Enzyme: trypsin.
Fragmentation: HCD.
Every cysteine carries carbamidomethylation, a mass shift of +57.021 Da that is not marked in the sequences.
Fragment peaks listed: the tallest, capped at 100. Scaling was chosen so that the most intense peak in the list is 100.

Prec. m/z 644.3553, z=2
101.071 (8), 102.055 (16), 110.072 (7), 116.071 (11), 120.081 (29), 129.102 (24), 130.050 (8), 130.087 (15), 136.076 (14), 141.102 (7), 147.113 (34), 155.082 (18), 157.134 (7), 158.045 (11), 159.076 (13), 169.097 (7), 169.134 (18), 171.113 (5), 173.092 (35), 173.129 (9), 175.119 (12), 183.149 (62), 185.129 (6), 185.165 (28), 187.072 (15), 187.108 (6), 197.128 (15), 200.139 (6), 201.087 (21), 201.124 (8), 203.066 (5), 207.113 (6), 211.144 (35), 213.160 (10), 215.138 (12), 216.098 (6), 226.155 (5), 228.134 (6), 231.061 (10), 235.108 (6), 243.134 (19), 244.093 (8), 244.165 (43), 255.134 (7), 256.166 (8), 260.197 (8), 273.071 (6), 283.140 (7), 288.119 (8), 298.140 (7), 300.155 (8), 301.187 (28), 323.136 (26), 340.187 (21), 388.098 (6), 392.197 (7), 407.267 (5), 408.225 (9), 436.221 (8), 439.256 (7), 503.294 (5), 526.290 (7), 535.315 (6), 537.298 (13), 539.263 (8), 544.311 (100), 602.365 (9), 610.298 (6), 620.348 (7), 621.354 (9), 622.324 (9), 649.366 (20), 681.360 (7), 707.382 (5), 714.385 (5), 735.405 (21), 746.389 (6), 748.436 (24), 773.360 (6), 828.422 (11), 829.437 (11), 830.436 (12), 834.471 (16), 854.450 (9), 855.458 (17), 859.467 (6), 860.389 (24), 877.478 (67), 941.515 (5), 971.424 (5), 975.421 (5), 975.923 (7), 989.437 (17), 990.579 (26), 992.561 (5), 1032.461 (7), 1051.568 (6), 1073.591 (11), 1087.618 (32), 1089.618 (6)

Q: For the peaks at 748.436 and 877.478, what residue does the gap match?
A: Between the peaks lies a gap of 129.042, matching glutamate (E), for which the residue mass is 129.043.

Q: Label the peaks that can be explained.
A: y1 at 147.113, y2 at 260.197, y3 at 407.267, y5 at 649.366, y6 at 748.436, y7 at 877.478, y9 at 1087.618, y9²⁺ at 544.311, b2 at 201.087, b3 at 298.140, y1-H2O at 129.102, y1-NH3 at 130.087, y7-H2O at 859.467, a2 at 173.092, internal EPL at 340.187, internal PLEV at 439.256, internal PLEVNQ at 681.360, imm Q at 101.071, imm E at 102.055, imm F at 120.081

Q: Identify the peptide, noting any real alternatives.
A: AEPLEVNQFLK (0.99)